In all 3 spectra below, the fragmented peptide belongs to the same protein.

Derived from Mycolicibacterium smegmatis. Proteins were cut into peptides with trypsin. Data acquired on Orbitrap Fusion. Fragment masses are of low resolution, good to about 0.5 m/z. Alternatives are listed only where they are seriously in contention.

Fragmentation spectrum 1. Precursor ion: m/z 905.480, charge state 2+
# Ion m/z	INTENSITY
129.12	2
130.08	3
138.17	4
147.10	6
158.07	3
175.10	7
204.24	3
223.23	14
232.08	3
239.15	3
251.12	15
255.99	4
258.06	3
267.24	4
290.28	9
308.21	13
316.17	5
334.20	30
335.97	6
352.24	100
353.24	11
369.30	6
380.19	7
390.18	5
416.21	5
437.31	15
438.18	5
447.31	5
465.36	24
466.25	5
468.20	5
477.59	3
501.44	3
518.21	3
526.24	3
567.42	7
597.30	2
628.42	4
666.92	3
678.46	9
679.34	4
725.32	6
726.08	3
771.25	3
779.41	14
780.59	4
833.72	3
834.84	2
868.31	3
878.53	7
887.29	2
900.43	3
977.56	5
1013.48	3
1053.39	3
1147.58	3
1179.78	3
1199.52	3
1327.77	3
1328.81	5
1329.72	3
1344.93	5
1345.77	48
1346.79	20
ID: LTHIPTGIVVTC[Carbamidomethyl]QNEK (99%)
Assignments:
- 129.12: y1-H2O
- 130.08: y1-NH3
- 147.10: y1
- 334.20: b3-H2O
- 352.24: b3
- 353.24: b3 13C
- 390.18: y3
- 437.31: a4
- 447.31: b4-H2O
- 465.36: b4
- 466.25: b4 13C
- 518.21: y4
- 678.46: y5
- 679.34: y5 13C
- 779.41: y6
- 780.59: y6 13C
- 878.53: y7
- 977.56: y8
- 1147.58: y10
- 1327.77: y12-H2O
- 1328.81: y12-NH3
- 1329.72: y12-NH3 13C
- 1345.77: y12
- 1346.79: y12 13C

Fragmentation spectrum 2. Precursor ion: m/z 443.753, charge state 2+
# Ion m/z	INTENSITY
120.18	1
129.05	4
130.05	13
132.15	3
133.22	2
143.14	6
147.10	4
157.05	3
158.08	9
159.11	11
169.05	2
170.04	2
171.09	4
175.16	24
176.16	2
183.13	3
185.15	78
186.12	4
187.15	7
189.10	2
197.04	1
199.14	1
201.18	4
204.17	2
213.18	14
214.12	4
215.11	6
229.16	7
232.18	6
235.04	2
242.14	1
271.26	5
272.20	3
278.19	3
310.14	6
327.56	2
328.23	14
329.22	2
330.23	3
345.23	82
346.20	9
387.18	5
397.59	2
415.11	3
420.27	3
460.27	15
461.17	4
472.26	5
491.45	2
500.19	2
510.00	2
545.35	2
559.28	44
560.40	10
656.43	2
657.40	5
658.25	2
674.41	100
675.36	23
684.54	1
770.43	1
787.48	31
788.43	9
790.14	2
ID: VLDVDGLR (99%)
Assignments:
- 157.05: y1-H2O
- 158.08: y1-NH3
- 175.16: y1
- 185.15: a2
- 213.18: b2
- 310.14: b3-H2O
- 328.23: b3
- 345.23: y3
- 460.27: y4
- 461.17: y4 13C
- 559.28: y5
- 560.40: y5 13C
- 656.43: y6-H2O
- 657.40: y6-NH3
- 658.25: y6-NH3 13C
- 674.41: y6
- 675.36: y6 13C
- 787.48: y7
- 788.43: y7 13C

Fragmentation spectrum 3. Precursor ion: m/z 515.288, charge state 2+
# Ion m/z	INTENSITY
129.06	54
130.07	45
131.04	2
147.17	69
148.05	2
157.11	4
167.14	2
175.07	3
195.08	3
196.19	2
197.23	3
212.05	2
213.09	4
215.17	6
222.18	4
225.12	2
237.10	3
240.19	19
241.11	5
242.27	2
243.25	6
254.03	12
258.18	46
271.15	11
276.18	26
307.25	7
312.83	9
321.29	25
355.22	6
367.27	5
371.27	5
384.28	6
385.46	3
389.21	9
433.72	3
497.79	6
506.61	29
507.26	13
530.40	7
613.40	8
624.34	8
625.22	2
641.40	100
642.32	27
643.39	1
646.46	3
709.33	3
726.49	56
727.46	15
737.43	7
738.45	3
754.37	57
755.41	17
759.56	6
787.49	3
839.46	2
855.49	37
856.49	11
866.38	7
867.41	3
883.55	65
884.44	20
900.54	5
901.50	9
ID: NRIEQLEK (99%)
Assignments:
- 129.06: y1-H2O
- 147.17: y1
- 243.25: a2
- 254.03: b2-NH3
- 258.18: y2-H2O
- 271.15: b2
- 276.18: y2
- 321.29: b5²⁺
- 367.27: b3-NH3
- 384.28: b3
- 389.21: y3
- 506.61: prec-H2O²⁺
- 507.26: prec-NH3²⁺
- 613.40: a5
- 624.34: b5-NH3
- 625.22: b5-NH3 13C
- 641.40: b5
- 642.32: b5 13C
- 646.46: y5
- 737.43: b6-NH3
- 738.45: b6-NH3 13C
- 754.37: b6
- 755.41: b6 13C
- 759.56: y6
- 866.38: b7-NH3
- 867.41: b7-NH3 13C
- 883.55: b7
- 884.44: b7 13C

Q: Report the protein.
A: Peptide chain release factor 2 (prfB, A0QU58).

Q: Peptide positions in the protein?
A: VLDVDGLR (22-29), NRIEQLEK (30-37), LTHIPTGIVVTCQNEK (261-276).

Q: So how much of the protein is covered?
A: Residue count: 32 covered of 368 total (9%).